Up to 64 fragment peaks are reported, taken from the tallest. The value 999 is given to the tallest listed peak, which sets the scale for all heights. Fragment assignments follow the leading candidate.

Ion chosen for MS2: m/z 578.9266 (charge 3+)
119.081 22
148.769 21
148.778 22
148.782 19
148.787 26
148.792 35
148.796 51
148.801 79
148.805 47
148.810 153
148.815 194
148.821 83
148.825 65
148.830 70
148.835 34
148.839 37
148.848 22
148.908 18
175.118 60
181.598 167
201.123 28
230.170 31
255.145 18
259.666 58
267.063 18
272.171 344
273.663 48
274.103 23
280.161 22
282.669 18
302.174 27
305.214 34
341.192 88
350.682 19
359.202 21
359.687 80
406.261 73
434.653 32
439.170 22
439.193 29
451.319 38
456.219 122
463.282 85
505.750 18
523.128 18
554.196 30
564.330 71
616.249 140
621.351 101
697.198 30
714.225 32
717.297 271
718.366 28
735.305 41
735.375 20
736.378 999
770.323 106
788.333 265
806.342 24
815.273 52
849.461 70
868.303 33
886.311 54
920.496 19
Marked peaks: y1 175.118, y2 272.171, y3 439.170, y4 554.196, y5 714.225, y6 815.273, y7 886.311, b1 406.261, b2 463.282, b3 564.330, b4 621.351, b5 736.378, b6 849.461, b7 920.496, y2-NH3 255.145, y3-H3PO4 341.192, y4-H3PO4 456.219, y5-H3PO4 616.249, y5-NH3 697.198, y6-H3PO4 717.297, y7-H3PO4 788.333, y7-H2O 868.303, y7-H2O++ 434.653, b5-H2O 718.366, internal TGD 274.103, whole tag 305.214
Best match: (tmtpro)-TGTGDIATC(cam)DS(ph)PR, 99%
PTMs: a TMTpro tag on the N-terminus, carbamidomethylation on C9 and phosphorylation on S11
Monoisotopic mass: 1733.7616 Da
Error: -2.1 ppm
Explained intensity: 63%
Neutral mass: 1733.758 Da
Residues whose order the peaks leave open: none

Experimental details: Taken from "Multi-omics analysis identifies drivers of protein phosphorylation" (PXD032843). Sample from Mus musculus. Sample conditions: strain: Collaborative Cross strains (mixed in multiplex); material: heart; treatment: fasted 6 hours; extract: Fe-NTA phosphopeptide enrichment; multiplexed samples: male and female mice of 58 Collaborative Cross strains plus pooled reference. Proteins were subjected to digestion with trypsin. Fragment ions were generated by HCD.